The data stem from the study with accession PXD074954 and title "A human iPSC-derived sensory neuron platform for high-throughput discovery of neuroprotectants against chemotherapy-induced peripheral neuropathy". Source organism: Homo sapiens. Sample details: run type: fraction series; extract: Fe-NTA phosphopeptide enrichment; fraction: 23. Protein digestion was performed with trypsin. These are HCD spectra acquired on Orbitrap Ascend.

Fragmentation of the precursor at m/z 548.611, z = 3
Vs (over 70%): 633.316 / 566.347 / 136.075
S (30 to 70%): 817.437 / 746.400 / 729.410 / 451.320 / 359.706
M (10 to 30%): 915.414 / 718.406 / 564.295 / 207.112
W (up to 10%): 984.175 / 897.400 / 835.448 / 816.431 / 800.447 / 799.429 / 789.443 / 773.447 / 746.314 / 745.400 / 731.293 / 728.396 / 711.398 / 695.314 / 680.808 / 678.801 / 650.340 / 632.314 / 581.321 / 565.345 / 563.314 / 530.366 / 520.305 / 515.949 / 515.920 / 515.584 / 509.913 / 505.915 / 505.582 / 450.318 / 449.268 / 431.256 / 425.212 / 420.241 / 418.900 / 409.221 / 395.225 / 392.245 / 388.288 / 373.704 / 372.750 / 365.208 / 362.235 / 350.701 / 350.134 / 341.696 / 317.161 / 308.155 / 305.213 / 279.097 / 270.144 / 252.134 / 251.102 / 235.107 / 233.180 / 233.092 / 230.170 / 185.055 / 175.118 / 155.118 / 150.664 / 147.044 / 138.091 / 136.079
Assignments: immonium Y (136.075), AY-CO internal (207.112), AY internal (235.107), YD-CO internal (251.102), YD internal (279.097), whole tag (305.213), AYD internal (350.134), b1 (362.235), y3++ (365.208), b2-H2O (431.256), b2 (449.268), y1 (451.320), prec-H3PO4+++ (515.949), b3 (564.295), y2 (566.347), b4-H3PO4 (633.316), y3-H2O (711.398), y3 (729.410), b4 (731.293), b5-H3PO4 (746.400), y4 (800.447), b6-H3PO4 (817.437), b6-H2O (897.400), b6 (915.414)
Best hit: [TMTpro]-GSDS[Phospho]IAYDK[TMTpro] (near certain)
Calculated monoisotopic mass: 1642.8101 Da
Organism: Homo sapiens
Measured neutral mass: 1642.811 Da
Order not fixed by the main ion series: none